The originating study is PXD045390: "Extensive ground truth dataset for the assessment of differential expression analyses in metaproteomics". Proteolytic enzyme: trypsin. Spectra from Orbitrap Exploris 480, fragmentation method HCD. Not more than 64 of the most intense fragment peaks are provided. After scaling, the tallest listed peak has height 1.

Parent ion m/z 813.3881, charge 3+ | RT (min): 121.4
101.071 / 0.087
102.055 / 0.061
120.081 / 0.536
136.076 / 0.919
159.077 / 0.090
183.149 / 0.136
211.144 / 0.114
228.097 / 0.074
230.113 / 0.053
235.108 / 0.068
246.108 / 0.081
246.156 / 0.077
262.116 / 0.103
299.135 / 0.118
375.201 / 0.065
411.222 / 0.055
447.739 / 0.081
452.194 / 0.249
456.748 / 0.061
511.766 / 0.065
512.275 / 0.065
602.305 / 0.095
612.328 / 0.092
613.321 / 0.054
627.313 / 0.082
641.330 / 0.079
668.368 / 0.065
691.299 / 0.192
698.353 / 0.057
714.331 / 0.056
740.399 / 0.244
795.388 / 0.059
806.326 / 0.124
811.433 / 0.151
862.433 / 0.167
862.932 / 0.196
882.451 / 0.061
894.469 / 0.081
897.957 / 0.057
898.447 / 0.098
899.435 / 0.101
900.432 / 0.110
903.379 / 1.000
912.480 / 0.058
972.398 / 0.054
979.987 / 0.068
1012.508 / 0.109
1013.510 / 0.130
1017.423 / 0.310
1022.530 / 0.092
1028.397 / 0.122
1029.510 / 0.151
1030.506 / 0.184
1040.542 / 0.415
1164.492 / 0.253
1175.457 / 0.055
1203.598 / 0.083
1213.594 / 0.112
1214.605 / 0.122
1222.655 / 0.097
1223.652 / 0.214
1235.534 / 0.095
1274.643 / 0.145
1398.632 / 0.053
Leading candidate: LPDPFAVATQYAFNPDNSDEAR
Est. probability: 90%
PTMs: none
Matched intensity: 62%
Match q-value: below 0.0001
Measured neutral mass: 2437.142 Da
Residues whose order the peaks leave open: L1-P2, D3-A6, N17-D19, A21-R22
Fragment annotation: 101.071 [imm(Q)], 102.055 [imm(E)], 120.081 [imm(F)], 136.076 [imm(Y)], 183.149 [a2], 211.144 [b2], 230.113 [internal-TQ], 235.108 [internal-YA], 246.156 [y2], 375.201 [y3], 452.194 [y8++], 627.313 [internal-PDPFAV], 641.330 [b6], 691.299 [y6], 740.399 [b7], 806.326 [y7], 811.433 [b8], 894.469 [b9-H2O], 903.379 [y8], 912.480 [b9], 1017.423 [y9], 1022.530 [b10-H2O], 1040.542 [b10], 1164.492 [y10], 1203.598 [b11], 1235.534 [y11], 1274.643 [b12]
Probable second peptide in the scan: LPQNVNFSEIAPILC[Carbamidomethyl]AGVTTYK, 3+, precursor 812.43. Ions: 411.222 [y3], 512.275 [y4], 899.435 [y8], 1012.508 [y9], 1222.655 [y11]